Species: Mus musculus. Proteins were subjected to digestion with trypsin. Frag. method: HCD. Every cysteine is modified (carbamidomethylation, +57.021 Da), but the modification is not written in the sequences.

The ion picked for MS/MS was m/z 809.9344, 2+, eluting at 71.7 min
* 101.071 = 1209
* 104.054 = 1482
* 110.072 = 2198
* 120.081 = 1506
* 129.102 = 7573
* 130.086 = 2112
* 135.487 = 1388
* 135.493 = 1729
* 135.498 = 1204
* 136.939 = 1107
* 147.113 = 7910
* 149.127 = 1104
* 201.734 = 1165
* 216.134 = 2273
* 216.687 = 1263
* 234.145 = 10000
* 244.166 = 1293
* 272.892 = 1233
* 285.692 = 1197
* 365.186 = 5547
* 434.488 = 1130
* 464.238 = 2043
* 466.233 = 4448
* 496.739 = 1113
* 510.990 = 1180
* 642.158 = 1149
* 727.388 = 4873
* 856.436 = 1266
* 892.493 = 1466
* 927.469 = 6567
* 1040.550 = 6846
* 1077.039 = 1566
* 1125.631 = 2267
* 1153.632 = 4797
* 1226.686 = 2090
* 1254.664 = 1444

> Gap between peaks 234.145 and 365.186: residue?
Observed difference: 131.041. Matching residue: methionine (M). Residue mass: 131.040.

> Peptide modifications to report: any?
Nope.

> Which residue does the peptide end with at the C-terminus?
K, lysine.

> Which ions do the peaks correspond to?
y2	234.145
y1	147.113
y1-H2O	129.102
b9	1040.550
b8	927.469
y3	365.186
b6	727.388
b10	1153.632
y4	466.233
y2-H2O	216.134
y1-NH3	130.086
b8(2+)	464.238
Imm-M	104.054
b7	856.436

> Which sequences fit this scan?
VIRGWDEALLTMSK
Confidence in the match: 99%

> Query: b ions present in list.
b6, b7, b8, b9 and b10.